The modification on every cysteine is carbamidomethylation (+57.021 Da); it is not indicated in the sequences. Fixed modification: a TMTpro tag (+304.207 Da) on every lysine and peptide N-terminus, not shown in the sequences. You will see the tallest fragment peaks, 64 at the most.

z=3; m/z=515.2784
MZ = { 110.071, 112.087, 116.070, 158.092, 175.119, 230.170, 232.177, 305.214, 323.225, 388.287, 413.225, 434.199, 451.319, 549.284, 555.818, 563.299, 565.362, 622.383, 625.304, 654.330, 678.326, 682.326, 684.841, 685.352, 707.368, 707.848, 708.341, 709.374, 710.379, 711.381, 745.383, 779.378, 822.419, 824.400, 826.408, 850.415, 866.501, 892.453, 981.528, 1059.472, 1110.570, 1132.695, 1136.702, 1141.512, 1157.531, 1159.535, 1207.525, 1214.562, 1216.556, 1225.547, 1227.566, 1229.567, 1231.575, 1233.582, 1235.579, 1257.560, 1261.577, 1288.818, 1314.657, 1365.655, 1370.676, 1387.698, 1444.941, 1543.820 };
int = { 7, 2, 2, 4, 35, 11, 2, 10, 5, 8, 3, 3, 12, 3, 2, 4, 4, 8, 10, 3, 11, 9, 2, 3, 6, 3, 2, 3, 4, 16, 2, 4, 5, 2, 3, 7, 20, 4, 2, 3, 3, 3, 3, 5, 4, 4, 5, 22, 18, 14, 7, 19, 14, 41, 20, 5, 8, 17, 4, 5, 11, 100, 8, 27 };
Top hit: EEDKGSDR
Reliability: strong
Monoisotopic mass: 1542.8135 Da
Matched intensity: 20%
Backbone bonds with an ion: 5 of 7
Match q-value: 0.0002
From protein: Bcl-2-associated transcription factor 1 (Bclaf1, Q8K019)
Protein positions: 478-485
Protein's organism: Mus musculus
Precursor neutral mass: 1542.813 Da
What each peak is:
| m/z | ion |
|---|---|
| 112.087 | imm(R-NH3) |
| 158.092 | y1-NH3 |
| 175.119 | y1 |
| 305.214 | cleaved tag |
| 434.199 | y4 |
| 555.818 | b4^2 |
| 563.299 | b2 |
| 678.326 | b3 |
| 685.352 | b7^2 |
| 866.501 | y5 |
| 981.528 | y6 |
| 1110.570 | y7 |
| 1543.820 | p |

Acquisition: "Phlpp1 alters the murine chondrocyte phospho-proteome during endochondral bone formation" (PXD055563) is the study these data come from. Taxon: Mus musculus. Sample details: material: chondrocytes; extract: total protein (unenriched); fraction: 01. The peptides come from proteins digested with trypsin. Spectra from Orbitrap Fusion Lumos.